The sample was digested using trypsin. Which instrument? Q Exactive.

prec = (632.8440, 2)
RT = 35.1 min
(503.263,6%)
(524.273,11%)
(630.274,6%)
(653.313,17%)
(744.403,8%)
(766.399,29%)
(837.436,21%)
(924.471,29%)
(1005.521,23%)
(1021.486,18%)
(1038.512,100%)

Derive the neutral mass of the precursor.
1263.673 Da, found by subtracting 1.00728 from the m/z and multiplying the difference by 2.

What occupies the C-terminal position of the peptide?
That is lysine (K).

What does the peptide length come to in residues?
11 residues.

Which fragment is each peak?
{"524.273": "y4", "653.313": "y5 +E", "766.399": "y6 +I", "837.436": "y7 +A", "924.471": "y8 +S", "1038.512": "y9 +N", "1021.486": "y9-NH3"}

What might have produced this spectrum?
LINSAIEDYVK
ID confidence: 0.99
Alternatives: none

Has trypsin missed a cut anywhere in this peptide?
No missed sites.

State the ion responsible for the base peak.
The m/z 1038.512 peak is y9, meaning the last 9 residues (NSAIEDYVK), charge 1+.

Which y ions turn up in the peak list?
y4, y5, y6, y7, y8 and y9.